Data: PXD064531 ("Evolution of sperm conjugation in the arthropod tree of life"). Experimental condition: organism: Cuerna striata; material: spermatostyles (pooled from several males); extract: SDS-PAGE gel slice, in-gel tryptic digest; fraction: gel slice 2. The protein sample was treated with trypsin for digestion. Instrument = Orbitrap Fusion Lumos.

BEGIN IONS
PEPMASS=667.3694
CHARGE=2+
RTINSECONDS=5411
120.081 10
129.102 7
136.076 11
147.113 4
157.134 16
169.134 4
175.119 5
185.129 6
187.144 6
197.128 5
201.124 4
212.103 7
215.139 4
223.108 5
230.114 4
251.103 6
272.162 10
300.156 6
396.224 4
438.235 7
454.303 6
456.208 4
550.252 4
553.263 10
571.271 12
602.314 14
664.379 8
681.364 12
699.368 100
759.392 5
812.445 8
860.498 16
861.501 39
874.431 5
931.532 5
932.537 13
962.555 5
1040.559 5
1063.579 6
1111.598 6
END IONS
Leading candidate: TGLMAPVGLATFR
How sure: probable, 90%
Mods: none | Formula: C60H100N16O16S | Theoretical neutral mass: 1332.7224 Da | Precursor mass error: +1.4 ppm | Intensity explained: 13% | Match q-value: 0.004 | Measured neutral mass: 1332.724 Da | Order taken from the database: T1-L3, P6-V7, G8-F12
Fragment annotation: {"120.081": "imm(F)", "175.119": "y1", "272.162": "b3", "664.379": "y6", "860.498": "y8", "931.532": "y9"}